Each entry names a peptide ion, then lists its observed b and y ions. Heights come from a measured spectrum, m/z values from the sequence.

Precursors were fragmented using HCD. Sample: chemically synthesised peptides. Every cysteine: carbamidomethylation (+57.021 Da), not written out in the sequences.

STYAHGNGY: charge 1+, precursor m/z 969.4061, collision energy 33
352.150 17 b(3)+
423.187 18 b(4)+
547.226 100 y(5)+
560.246 42 b(5)+
617.268 29 b(6)+
618.263 36 y(6)+
731.311 25 b(7)+
781.326 14 y(7)+
788.332 17 b(8)+

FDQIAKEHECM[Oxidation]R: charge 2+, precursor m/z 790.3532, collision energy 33
175.119 10 y(1)+
263.103 13 b(2)+
391.161 100 b(3)+
482.185 7 y(3)+
504.245 24 b(4)+
538.734 10 y(8)++
659.306 28 y(10)++
716.819 13 y(11)++
748.286 38 y(5)+
877.329 33 y(6)+
1005.424 27 y(7)+
1076.461 37 y(8)+

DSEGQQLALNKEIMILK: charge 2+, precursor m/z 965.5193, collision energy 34
147.113 68 y(1)+
203.066 24 b(2)+
260.197 100 y(2)+
332.109 29 b(3)+
373.281 27 y(3)+
389.130 24 b(4)+
504.321 39 y(4)+
517.189 31 b(5)+
617.405 21 y(5)+
645.247 29 b(6)+
657.320 17 b(12)++
707.429 7 y(12)++
746.448 16 y(6)+
758.332 22 b(7)+
799.969 7 y(14)++
829.369 19 b(8)+
864.490 4 y(15)++
874.543 12 y(7)+
942.453 6 b(9)+
988.586 25 y(8)+
1101.670 29 y(9)+
1172.707 43 y(10)+
1285.791 19 y(11)+
1313.633 15 b(12)+
1413.850 5 y(12)+
1426.717 6 b(13)+

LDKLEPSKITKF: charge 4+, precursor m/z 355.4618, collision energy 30
166.086 100 y(1)+
254.660 5 y(4)++
294.181 17 y(2)+
318.708 4 y(5)++
357.213 10 b(3)+
395.229 14 y(3)+
410.750 27 y(7)++
435.919 9 y(11)+++
508.313 11 y(4)+
563.329 19 b(10)++
723.440 6 y(6)+
820.493 17 y(7)+

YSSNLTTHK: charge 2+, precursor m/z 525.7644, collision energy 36
147.113 28 y(1)+
251.103 39 b(2)+
284.172 83 y(2)+
357.201 4 y(6)++
385.219 53 y(3)+
400.717 9 y(7)++
444.233 14 y(8)++
486.267 69 y(4)+
599.351 41 y(5)+
713.394 37 y(6)+
800.426 97 y(7)+
887.458 100 y(8)+

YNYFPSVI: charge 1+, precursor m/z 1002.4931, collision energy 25
231.170 6 y(2)+
278.114 32 b(2)+
318.202 2 y(3)+
415.255 100 y(4)+
441.177 55 b(3)+
562.324 23 y(5)+
588.245 13 b(4)+
685.298 2 b(5)+
725.387 2 y(6)+
772.330 2 b(6)+
871.398 9 b(7)+

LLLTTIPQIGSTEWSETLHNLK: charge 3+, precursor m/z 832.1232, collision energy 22
147.113 6 y(1)+
227.175 27 b(2)+
340.259 6 b(3)+
441.307 8 b(4)+
542.355 8 b(5)+
655.439 10 b(6)+
920.465 100 y(16)++
977.007 14 y(17)++
1027.531 14 y(18)++
1078.055 33 y(19)++
1134.597 24 y(20)++

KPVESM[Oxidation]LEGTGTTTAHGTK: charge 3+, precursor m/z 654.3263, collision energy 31
147.113 39 y(1)+
226.155 20 b(2)+
305.182 38 y(3)+
344.670 25 b(6)++
408.714 26 y(8)++
437.225 31 y(9)++
442.241 27 y(4)+
465.734 16 b(8)++
487.749 23 y(10)++
494.244 20 b(9)++
513.278 30 y(5)+
516.259 34 y(11)++
544.768 19 b(10)++
614.326 47 y(6)+
637.323 15 y(13)++
688.333 83 b(6)+
715.373 72 y(7)+
801.417 54 b(7)+
816.421 48 y(8)+
857.409 17 b(17)++
873.442 100 y(9)+
916.938 51 y(18)++
930.460 37 b(8)+
987.482 17 b(9)+
1031.512 75 y(11)+
1160.554 25 y(12)+